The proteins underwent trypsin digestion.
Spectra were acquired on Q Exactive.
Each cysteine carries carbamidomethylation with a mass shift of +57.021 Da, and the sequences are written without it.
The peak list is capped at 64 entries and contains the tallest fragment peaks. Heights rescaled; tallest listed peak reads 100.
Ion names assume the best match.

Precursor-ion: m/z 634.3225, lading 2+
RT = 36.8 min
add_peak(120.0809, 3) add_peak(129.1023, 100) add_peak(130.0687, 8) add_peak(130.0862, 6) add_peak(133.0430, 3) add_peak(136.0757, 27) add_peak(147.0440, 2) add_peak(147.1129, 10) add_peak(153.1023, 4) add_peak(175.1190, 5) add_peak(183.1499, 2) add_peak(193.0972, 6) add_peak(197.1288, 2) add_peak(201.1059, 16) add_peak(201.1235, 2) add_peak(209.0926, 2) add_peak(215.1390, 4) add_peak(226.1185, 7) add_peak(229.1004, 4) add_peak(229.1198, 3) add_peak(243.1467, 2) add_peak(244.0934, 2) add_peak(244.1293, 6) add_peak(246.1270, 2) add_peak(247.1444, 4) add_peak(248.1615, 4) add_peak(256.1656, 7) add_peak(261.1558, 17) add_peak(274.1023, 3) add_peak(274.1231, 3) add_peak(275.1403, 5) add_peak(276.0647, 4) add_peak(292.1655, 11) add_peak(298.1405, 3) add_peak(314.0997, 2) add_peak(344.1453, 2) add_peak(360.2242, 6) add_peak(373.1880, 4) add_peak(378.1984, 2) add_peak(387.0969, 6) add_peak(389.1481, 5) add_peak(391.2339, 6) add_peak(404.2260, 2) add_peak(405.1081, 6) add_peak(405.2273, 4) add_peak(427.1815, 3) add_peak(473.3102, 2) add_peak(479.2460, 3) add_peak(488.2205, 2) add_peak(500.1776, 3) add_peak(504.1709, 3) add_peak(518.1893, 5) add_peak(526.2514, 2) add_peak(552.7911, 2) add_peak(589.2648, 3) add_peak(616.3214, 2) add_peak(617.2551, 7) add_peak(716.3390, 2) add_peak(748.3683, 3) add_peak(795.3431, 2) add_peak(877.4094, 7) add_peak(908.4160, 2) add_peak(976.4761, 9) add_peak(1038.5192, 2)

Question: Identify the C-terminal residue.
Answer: Lysine, symbol K.

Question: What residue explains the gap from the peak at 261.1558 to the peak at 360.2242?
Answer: A residue mass of 99.0684, that of valine (V), matches the observed gap of 99.0684.

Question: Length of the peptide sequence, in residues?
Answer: 10 residues in total.

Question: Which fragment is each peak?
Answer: 147.1129 y1 +K; 261.1558 y2 +N; 360.2242 y3 +V; 473.3102 y4 +L; 748.3683 y6 +N[Deamidated]C; 877.4094 y7 +E; 976.4761 y8 +V; 552.7911 y9²⁺ +K; 292.1655 b2 +YK; 391.2339 b3 +V; 908.4160 b7; 129.1023 y1-H2O; 130.0862 y1-NH3; 243.1467 y2-H2O; 244.1293 y2-NH3; 275.1403 b2-NH3; 344.1453 internal VEN[Deamidated]; 373.1880 internal CLV; 387.0969 internal EN[Deamidated]C-H2O; 389.1481 internal N[Deamidated]CL; 405.1081 internal EN[Deamidated]C; 488.2205 internal N[Deamidated]CLV; 518.1893 internal EN[Deamidated]CL; 133.0430 imm(C(cam)); 136.0757 imm(Y)

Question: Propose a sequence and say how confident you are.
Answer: YKVEN[Deamidated]CLVNK
Certainty: very high